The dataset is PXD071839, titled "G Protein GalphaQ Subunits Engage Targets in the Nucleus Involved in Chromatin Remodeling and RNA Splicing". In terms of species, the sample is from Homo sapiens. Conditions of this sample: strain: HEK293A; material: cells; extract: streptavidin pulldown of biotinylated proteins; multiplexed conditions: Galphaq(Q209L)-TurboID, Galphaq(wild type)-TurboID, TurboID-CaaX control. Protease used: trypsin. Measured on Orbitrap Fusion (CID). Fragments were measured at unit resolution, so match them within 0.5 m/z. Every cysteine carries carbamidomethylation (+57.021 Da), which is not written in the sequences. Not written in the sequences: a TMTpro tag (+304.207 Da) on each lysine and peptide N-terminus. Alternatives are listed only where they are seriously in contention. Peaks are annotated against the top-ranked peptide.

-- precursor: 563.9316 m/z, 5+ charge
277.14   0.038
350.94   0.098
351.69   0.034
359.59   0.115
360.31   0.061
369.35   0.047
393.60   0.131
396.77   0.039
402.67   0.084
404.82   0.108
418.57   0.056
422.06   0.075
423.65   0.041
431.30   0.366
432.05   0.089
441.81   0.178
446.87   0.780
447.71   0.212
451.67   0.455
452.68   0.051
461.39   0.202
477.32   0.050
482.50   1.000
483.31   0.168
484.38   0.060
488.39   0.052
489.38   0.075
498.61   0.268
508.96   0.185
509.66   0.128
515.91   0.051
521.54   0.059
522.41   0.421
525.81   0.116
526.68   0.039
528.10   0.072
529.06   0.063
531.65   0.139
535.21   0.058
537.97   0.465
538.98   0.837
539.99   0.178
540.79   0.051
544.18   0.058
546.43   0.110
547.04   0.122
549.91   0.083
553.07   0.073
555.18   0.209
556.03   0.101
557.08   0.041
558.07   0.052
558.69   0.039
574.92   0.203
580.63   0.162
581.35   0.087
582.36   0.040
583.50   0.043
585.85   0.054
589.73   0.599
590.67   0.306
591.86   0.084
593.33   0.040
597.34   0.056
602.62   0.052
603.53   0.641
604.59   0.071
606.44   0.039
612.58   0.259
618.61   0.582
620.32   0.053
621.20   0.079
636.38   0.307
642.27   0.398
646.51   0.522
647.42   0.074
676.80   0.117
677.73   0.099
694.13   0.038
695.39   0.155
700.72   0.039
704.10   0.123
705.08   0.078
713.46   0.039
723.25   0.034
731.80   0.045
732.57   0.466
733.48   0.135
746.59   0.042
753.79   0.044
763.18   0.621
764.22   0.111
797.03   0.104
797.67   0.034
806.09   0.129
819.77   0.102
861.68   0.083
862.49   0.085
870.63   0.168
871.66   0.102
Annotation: y5 2+ 446.87, y6 2+ +A 482.50, y7 2+ +L 538.98, y8 2+ +E 603.53, y9 2+ +F 676.80, y11 2+ +N[Deamidated]G 763.18, y12 2+ +L 819.77, b2 2+ +KA 404.82, b3 2+ +L 461.39, b4 2+ +E 525.81, b6 2+ +QL 646.51, b7 2+ +N[Deamidated] 704.10, b8 2+ +G 732.57, b9 2+ +F 806.09, b10 2+ +E 870.63, y13 3+ or b5 2+ 589.73
Peptide: KALEQLN[Deamidated]GFELAGRPMK [very high]
PTMs: deamidation on N7
Monoisotopic mass: 2814.6248 Da
Error: -1.1 ppm
Share of listed intensity explained: 40%
Bonds covered: 11 of 16
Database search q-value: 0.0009
Protein: RNA-binding protein 39 (RBM39, Q14498)
Residues: 306-322
Species: Homo sapiens
Neutral mass: 2814.622 Da